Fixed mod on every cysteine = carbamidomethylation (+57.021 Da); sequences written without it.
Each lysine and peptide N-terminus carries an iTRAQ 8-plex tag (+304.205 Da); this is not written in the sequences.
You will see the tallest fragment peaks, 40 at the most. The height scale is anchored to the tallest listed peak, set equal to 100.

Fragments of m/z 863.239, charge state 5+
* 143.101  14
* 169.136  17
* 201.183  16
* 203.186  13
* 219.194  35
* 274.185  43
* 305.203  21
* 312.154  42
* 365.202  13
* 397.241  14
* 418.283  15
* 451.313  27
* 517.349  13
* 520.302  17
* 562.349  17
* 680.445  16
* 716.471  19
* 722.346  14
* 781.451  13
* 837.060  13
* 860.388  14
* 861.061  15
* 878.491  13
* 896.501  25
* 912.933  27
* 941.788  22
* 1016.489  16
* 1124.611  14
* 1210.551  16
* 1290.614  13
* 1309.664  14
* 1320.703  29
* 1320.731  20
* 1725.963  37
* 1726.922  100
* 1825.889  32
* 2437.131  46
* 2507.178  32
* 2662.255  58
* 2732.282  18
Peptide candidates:
#1 SQSDSNEVAVHTHQPQQSDGAATAAAVPVDIDTTQK | toss-up
Observed mass: 4311.159 Da
Peak annotations: {"y(1)": 451.313, "y(5)": 896.501, "y(7)": 1124.611, "y(9)": 1320.731, "y(12)^2+": 781.451, "b(2)": 520.302, "b(14)^2+": 912.933, "b(20)": 2437.131, "y(2)-NH3": 562.349, "y(5)-H2O": 878.491, "b(16)-H2O^2+": 1016.489, "b(20)-NH3^2+": 1210.551, "b(23)-H2O": 2662.255, "PVD internal": 312.154}

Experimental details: Origin (species): Arachis hypogaea. Sample conditions: run type: fraction series; material: shell; extract: high-pH reversed-phase peptide fraction; itraq channels: mixed treatment conditions. The protease here was trypsin. The mass spectrometer was TripleTOF 5600.